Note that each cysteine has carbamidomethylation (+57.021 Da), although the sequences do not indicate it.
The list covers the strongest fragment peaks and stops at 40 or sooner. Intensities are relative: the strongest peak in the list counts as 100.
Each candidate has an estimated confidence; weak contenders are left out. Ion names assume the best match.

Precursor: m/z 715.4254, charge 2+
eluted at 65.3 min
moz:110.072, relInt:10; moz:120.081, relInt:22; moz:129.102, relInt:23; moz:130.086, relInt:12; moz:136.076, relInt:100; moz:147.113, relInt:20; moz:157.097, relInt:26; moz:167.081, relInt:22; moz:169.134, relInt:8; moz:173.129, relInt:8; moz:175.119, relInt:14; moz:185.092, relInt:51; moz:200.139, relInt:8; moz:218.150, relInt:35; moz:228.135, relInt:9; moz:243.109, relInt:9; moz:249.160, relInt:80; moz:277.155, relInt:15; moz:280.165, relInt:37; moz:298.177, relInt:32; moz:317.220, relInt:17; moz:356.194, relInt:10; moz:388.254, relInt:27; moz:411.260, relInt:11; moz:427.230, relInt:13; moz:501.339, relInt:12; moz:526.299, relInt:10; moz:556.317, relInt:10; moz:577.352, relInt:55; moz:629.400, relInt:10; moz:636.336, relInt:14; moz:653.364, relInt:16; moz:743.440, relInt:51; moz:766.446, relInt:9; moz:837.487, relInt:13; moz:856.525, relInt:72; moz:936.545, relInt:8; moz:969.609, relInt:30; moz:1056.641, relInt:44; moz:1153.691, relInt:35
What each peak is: 147.11 = y(1); 218.15 = y(2); 317.22 = y(3); 388.25 = y(4); 501.34 = y(5); 629.40 = y(6); 743.44 = y(7); 856.53 = y(8); 969.61 = y(9); 1056.64 = y(10); 1153.69 = y(11); 577.35 = y(11)++; 277.16 = b(2); 129.10 = y(1)-H2O; 130.09 = y(1)-NH3; 200.14 = y(2)-H2O; 356.19 = b(3)-H2O; 556.32 = b(5)-H2O; 249.16 = a(2); 157.10 = int. PS-CO; 167.08 = int. PS-H2O; 185.09 = int. PS; 228.14 = int. LN; 243.11 = int. NQ; 280.17 = int. PSI-H2O; 298.18 = int. PSI; 411.26 = int. PSIL; 427.23 = int. NQIA; 653.36 = int. PSILNQ; 136.08 = immonium Y
Rank 1: LYPSILNQIAVAK
Estimated probability: 99%
Chemical formula: C67H112N16O18 | Monoisotopic mass: 1428.8341 Da | Explained intensity: 88% | Precursor neutral mass: 1428.836 Da

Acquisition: Cleaved with trypsin.